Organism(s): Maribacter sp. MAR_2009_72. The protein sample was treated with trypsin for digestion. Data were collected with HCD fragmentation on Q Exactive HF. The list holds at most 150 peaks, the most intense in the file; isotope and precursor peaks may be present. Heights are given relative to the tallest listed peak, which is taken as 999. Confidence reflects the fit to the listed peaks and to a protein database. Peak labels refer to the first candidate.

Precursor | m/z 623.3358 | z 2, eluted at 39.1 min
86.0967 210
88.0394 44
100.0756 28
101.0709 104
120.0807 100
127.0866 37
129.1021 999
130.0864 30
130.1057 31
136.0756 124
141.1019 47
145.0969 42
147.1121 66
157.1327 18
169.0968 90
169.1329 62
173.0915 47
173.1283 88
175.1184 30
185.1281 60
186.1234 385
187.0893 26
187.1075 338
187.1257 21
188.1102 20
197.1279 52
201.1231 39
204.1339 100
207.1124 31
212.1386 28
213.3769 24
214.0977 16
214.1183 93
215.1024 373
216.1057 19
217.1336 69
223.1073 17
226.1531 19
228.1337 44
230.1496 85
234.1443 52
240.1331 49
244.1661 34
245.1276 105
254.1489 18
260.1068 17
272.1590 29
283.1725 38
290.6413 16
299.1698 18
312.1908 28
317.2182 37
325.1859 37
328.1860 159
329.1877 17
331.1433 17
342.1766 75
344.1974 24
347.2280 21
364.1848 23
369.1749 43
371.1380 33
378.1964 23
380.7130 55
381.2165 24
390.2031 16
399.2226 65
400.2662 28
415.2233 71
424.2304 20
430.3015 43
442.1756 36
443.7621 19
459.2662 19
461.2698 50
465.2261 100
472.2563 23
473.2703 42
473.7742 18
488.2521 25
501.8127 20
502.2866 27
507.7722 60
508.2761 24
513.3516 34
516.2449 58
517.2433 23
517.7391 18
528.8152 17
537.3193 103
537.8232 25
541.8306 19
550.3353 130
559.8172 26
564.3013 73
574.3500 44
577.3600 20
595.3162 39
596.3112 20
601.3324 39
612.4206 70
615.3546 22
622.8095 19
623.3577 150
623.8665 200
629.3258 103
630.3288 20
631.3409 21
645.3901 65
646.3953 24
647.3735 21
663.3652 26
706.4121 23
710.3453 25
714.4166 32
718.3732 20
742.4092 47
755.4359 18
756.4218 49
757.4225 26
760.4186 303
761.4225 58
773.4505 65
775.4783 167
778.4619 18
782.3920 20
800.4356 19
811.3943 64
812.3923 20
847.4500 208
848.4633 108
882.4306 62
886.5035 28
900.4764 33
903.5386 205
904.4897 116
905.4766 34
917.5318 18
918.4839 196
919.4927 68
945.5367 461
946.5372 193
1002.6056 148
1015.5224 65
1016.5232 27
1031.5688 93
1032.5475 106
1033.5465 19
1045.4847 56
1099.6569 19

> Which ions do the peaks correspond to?
* 147.11 = y1
* 234.14 = y2
* 378.20 = y4
* 465.23 = y5
* 564.30 = y6
* 663.37 = y7
* 760.42 = y8
* 380.71 = y8^2
* 847.45 = y9
* 424.23 = y9^2
* 918.48 = y10
* 1031.57 = y11
* 215.10 = b2
* 328.19 = b3
* 399.22 = b4
* 129.10 = y1-18
* 130.09 = y1-17
* 742.41 = y8-18
* 415.22 = y9-18^2
* 900.48 = y10-18
* 507.77 = y11-17^2
* 88.04 = a1
* 187.11 = a2
* 254.15 = internal LAS-18
* 272.16 = internal LAS
* 86.10 = imm. L/I
* 130.11 = y1-18 M+1
* 188.11 = a2 M+1
* 216.11 = b2 M+1
* 329.19 = b3 M+1
* 381.22 = y8^2 M+1
* 508.28 = y11-17^2 M+1
* 761.42 = y8 M+1
* 919.49 = y10 M+1

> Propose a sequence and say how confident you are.
  DVLASPVVSGSSK (confidence 0.99)

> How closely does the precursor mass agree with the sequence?
The deviation from the calculated m/z of 623.3379 is -3.4 ppm.

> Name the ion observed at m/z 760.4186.
m/z: 760.4186 | Ion: y8 | Description: the last 8 residues (PVVSGSSK), charge 1+

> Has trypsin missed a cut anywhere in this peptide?
No missed cleavages.